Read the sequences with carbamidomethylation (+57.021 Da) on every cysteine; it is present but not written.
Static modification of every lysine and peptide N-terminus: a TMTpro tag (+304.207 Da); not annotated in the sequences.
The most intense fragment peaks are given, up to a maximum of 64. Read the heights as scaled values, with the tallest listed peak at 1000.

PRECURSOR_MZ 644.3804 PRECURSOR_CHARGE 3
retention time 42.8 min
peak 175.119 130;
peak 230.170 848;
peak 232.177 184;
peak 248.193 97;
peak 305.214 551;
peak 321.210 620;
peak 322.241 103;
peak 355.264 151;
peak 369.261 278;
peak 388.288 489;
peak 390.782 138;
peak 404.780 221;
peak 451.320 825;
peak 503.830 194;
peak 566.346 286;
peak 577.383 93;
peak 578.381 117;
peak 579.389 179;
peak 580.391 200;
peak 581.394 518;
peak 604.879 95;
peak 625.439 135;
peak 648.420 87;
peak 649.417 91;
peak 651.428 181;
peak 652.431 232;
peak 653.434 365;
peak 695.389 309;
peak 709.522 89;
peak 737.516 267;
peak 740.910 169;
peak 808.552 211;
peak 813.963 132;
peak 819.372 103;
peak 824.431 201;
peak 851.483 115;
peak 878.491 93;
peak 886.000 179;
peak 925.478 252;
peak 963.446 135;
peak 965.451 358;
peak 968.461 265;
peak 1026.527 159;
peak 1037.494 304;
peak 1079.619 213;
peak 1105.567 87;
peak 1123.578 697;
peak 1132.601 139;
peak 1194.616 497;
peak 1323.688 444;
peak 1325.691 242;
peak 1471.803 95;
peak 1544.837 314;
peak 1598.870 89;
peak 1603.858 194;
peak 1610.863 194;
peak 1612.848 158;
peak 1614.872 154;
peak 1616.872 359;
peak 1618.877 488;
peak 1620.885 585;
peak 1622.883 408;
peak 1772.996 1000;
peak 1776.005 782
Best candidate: KAPTTEEDK
Est. probability: 0.99
Formula: C66[13C]21H146N14[15N]6O27
Share of listed intensity explained: 30%
Backbone bonds with an ion: 8 of 8
Source protein: Eukaryotic translation initiation factor 3 subunit C (Eif3c, Q8R1B4)
Position in protein: 257-265
Taxon: Mus musculus
Observed mass: 1930.119 Da
Annotation:
451.320  y1
1123.578  y7
305.214  cleaved tag
1194.616  y8
695.389  y3
566.346  y2
369.261  b1(2+)
737.516  b1
925.478  y5
404.780  b2(2+)
808.552  b2
824.431  y4
503.830  b4(2+)
740.910  b8(2+)
1026.527  y6
709.522  a1
1105.567  y7-H2O

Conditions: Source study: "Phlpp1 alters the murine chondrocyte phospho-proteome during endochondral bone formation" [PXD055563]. Biological source: Mus musculus. Recorded for this sample: material: chondrocytes; extract: total protein (unenriched); fraction: 05. Peptides were produced with trypsin as the protease. Spectra were acquired on Orbitrap Fusion Lumos.